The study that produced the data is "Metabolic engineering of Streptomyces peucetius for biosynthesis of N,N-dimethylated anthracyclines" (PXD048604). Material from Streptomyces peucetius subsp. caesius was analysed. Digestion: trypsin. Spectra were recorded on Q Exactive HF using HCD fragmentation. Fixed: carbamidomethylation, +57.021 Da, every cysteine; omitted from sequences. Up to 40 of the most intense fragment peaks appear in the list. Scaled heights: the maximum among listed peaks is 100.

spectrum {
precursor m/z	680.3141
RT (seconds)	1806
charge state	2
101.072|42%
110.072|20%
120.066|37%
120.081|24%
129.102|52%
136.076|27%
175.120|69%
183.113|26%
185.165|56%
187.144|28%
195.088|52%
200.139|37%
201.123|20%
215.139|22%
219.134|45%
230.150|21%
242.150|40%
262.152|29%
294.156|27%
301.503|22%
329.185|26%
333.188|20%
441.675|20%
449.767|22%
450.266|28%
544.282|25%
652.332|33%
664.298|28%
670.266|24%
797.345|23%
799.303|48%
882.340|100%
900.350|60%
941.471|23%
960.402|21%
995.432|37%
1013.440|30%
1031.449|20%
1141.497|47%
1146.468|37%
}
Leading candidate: GHVDCTETLQVT [99%]
PTMs: only the fixed ones; Elemental formula: C55H90N16O22S; Calculated mass: 1358.6136 Da; Precursor error: +0.0 ppm; Matched intensity: 53%; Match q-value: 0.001; Stretches of unproven order: G1-H2, D4-T6
Fragment annotation: 120.066 = y1, 219.134 = y2, 195.088 = b2, 294.156 = b3, 670.266 = b6, 799.303 = b7, 900.350 = b8, 1013.440 = b9, 1141.497 = b10, 201.123 = y2-H2O, 329.185 = y3-H2O, 882.340 = b8-H2O, 441.675 = b8-H2O++, 995.432 = b9-H2O, 187.144 = internal-TL-CO, 215.139 = internal-TL, 242.150 = internal-LQ, 101.072 = imm Q, 110.072 = imm H